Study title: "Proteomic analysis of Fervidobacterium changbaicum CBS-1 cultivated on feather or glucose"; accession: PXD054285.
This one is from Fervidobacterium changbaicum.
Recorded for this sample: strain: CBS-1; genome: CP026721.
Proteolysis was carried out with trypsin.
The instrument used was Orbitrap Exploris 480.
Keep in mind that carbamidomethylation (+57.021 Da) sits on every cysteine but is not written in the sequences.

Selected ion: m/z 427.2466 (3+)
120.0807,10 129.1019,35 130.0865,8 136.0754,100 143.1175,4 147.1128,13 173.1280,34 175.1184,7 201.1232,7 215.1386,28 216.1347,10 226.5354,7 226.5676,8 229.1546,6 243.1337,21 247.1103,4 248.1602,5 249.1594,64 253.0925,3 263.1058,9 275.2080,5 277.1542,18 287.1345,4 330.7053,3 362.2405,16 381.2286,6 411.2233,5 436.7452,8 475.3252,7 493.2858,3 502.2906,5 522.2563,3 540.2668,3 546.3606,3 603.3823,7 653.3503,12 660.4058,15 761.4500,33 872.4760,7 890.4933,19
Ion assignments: y1 +K 147.1128, y2 +K 275.2080, y3 +S 362.2405, y4 +I 475.3252, y5 +A 546.3606, y6 +G 603.3823, y7 +G 660.4058, y7^2+ 330.7053, y8 +T 761.4500, y8^2+ 381.2286, y9 +E 890.4933, y10^2+ +L 502.2906, b2 +LY 277.1542, y1-H2O 129.1019, y1-NH3 130.0865, y9-H2O 872.4760, y9-H2O^2+ 436.7452, y10-H2O^2+ 493.2858, a2 249.1594, IS-CO internal 173.1280, IS internal 201.1232, LE-CO internal 215.1386, SK internal 216.1347, LE internal 243.1337, TGGA internal 287.1345, imm(Y) 136.0754
Possible peptides:
#1 LYLETGGAISKK [almost certain]
Modified residues: none | Chemical formula: C58H98N14O18 | Calculated monoisotopic mass: 1278.7184 Da | Precursor mass error: -0.3 ppm | Matched intensity: 85% | Backbone bonds with an ion: 10 of 11 | Protein: Ribonuclease R (rnr, A0AAE5XC99) | Residues: 566-577 | Taxon: Fervidobacterium changbaicum | Precursor neutral mass: 1278.718 Da